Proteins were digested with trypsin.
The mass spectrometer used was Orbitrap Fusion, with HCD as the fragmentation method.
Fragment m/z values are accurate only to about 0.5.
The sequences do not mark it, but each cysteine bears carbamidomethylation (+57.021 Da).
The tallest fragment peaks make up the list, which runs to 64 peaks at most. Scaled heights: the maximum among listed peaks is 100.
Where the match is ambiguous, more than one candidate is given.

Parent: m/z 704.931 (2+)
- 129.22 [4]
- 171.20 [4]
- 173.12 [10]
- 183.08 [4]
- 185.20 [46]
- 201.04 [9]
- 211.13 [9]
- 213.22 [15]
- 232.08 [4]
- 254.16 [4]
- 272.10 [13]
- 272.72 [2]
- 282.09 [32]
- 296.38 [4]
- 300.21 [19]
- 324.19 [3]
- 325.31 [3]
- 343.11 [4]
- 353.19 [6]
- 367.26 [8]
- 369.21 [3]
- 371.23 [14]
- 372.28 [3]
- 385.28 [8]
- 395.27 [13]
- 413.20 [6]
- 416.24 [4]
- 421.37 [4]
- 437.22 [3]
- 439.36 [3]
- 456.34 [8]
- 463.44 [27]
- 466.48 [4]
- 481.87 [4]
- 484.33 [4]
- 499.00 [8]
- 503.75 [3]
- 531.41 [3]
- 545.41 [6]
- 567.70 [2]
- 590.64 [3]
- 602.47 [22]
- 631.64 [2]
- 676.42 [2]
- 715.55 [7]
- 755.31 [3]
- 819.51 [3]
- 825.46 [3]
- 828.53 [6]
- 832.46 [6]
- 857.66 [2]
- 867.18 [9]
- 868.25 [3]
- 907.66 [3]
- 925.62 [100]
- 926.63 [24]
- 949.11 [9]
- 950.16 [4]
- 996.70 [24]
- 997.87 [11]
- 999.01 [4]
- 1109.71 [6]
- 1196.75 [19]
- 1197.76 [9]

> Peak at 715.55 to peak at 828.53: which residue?
Gap of 112.98 observed, consistent with residue mass 113.08 for leucine or isoleucine (L/I).

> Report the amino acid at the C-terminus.
Arginine (R).

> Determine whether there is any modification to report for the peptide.
None.

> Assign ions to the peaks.
232.08 (y2), 416.24 (y4), 545.41 (y5), 602.47 (y6), 715.55 (y7), 828.53 (y8), 925.62 (y9), 463.44 (y9++), 996.70 (y10), 499.00 (y10++), 1109.71 (y11), 1196.75 (y12), 213.22 (b2), 300.21 (b3), 413.20 (b4), 484.33 (b5), 907.66 (y9-H2O), 395.27 (b4-H2O), 466.48 (b5-H2O), 676.42 (b7-H2O), 185.20 (a2), 385.28 (a4), 456.34 (a5), 926.63 (y9 isotope), 997.87 (y10 isotope), 1197.76 (y12 isotope)

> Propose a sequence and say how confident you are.
VISIAPLLGEAIGR (99%)

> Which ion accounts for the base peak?
For m/z 925.62, the assignment is y9: the last 9 residues (PLLGEAIGR), charge 1+.